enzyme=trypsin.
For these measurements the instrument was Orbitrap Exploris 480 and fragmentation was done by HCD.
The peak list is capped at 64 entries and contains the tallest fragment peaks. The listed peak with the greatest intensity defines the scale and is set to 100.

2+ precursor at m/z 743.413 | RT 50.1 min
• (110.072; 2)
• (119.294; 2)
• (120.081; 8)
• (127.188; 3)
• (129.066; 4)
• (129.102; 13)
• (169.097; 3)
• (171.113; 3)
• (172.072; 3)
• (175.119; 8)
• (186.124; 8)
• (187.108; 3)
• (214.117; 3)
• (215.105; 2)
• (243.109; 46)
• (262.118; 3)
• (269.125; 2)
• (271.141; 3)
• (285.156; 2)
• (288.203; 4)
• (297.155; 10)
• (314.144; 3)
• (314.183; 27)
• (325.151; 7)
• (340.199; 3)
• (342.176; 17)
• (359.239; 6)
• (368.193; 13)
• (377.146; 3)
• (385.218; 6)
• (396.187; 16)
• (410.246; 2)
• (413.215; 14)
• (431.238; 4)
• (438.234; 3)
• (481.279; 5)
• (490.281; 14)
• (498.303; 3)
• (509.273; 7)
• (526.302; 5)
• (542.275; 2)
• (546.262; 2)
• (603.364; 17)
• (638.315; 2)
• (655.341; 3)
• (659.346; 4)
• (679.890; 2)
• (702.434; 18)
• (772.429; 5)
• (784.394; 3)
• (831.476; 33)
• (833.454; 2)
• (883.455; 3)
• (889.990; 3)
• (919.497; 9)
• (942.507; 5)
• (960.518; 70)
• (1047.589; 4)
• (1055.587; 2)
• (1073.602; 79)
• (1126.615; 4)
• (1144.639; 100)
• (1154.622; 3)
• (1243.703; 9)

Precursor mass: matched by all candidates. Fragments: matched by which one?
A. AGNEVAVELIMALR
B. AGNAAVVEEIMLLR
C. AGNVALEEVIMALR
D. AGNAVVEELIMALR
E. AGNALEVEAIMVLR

Candidate C.

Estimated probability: 0.90
Fragment annotation: y10 = 1144.64 | y9 = 1073.60 | y8 = 960.52 | b3 = 243.11 | y7 = 831.48 | a4 = 314.18 | y6 = 702.43 | b4 = 342.18 | y5 = 603.36 | b5-17 = 396.19 | y4 = 490.28 | b5 = 413.22 | y11 = 1243.70 | y1 = 175.12 | internal-NV-28 = 186.12 | b4-17 = 325.15 | b6-17 = 509.27 | a5 = 385.22 | y3 = 359.24 | y8-18 = 942.51 | b6 = 526.30 | b2 = 129.07 | y2 = 288.20 | internal-NV = 214.12 | b7 = 655.34 | internal-GNV = 271.14 | internal-GN = 172.07 | b9 = 883.46 | internal-VA = 171.11 | a6 = 498.30 | internal-NVA = 285.16 | b7-17 = 638.32 | y9-18 = 1055.59
Probable co-eluting peptide: VDFNVPLKDGEITNDARIVAALPTIKFLLDQGAR, 5+, precursor 742.81. Ions: b2 = 215.11 | y4 = 431.24 | y5 = 546.26 | y6 = 659.35 | y7 = 772.43 | y8 = 919.50 | y9 = 1047.59